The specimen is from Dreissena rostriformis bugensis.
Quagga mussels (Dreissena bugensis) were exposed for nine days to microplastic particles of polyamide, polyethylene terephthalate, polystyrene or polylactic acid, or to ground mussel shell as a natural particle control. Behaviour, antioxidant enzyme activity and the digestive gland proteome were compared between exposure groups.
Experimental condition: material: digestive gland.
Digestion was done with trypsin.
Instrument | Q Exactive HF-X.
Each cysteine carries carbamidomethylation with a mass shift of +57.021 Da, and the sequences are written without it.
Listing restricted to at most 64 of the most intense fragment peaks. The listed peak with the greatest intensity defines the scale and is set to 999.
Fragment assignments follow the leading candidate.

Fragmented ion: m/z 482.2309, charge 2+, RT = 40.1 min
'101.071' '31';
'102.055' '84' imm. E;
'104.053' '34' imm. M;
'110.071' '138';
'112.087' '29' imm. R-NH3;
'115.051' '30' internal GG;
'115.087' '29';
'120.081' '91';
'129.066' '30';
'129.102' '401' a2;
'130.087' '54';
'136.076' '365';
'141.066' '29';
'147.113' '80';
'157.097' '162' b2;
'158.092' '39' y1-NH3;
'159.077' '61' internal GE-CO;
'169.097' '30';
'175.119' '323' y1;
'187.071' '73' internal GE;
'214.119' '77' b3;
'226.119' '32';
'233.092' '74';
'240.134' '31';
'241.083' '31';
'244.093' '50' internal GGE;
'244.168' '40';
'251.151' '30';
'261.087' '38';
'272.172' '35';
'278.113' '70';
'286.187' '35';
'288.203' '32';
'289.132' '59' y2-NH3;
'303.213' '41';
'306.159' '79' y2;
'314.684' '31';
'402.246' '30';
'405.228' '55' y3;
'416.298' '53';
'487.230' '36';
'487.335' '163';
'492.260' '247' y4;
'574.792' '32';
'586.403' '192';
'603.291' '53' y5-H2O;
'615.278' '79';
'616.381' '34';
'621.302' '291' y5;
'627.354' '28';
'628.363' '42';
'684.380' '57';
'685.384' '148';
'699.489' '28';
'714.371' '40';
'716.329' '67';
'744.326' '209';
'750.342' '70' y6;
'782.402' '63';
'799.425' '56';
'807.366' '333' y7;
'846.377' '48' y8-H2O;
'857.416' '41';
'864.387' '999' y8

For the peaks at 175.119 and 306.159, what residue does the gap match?
The step is 131.040; methionine (M) has residue mass 131.040 and matches it.

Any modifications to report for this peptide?
None to report.

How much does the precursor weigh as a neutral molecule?
That works out to 962.447 Da: (m/z − 1.00728) × 2.

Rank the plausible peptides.
VGGEESVMR
Posterior probability: 0.99

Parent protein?
Uncharacterized protein (DPMN_011201, A0A9D4N3K9, Dreissena polymorpha), residues 85 to 93.

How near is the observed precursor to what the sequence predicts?
The calculated m/z comes out at 482.2318, for an error of -2.0 ppm.